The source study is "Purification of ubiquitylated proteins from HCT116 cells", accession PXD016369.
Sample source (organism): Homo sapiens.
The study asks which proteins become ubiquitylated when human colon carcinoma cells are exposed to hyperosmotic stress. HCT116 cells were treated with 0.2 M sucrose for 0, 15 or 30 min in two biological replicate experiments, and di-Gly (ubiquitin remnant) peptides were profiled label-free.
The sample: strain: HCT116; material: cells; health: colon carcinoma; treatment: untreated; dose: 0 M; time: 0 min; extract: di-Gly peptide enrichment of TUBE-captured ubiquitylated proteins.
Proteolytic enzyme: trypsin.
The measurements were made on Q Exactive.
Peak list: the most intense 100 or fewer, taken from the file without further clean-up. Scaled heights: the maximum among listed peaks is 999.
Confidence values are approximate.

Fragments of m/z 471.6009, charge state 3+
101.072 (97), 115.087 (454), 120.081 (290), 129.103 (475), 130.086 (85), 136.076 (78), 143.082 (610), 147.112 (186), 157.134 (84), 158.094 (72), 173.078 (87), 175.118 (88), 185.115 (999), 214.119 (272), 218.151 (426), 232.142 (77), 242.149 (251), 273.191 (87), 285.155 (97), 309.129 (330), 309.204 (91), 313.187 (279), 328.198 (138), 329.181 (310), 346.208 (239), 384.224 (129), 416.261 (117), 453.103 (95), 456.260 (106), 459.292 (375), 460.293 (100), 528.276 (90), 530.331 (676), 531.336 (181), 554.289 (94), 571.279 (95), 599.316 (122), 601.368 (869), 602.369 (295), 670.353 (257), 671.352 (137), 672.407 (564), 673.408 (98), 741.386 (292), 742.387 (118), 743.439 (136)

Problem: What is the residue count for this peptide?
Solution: 14 residues in total.

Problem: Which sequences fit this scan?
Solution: VDK[+114.0429]AAAAAAALQAK (prob. 99%)

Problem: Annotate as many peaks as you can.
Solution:
147.112  y1
218.151  y2
346.208  y3
459.292  y4
530.331  y5
601.368  y6
672.407  y7
743.439  y8
528.276  b4
599.316  b5
670.353  b6
741.386  b7
129.103  y1-H2O
130.086  y1-NH3
329.181  y3-NH3
328.198  y7-NH3²⁺
115.087  int. AA-CO
143.082  int. AA
214.119  int. AAA
242.149  int. LQ
285.155  int. AAAA
313.187  int. ALQ
384.224  int. AALQ
456.260  int. K[+114.0429]AAA
101.072  immonium Q
460.293  y4 13C
531.336  y5 13C
602.369  y6 13C
671.352  b6 13C
673.408  y7 13C
742.387  b7 13C

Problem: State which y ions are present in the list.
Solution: y1, y2, y3, y4, y5, y6, y7 and y8.

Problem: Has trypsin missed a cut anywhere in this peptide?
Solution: No, none.

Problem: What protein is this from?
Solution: Large ribosomal subunit protein uL4 (RPL4, P36578), residues 351 to 364.

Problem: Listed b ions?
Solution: b4, b5, b6 and b7.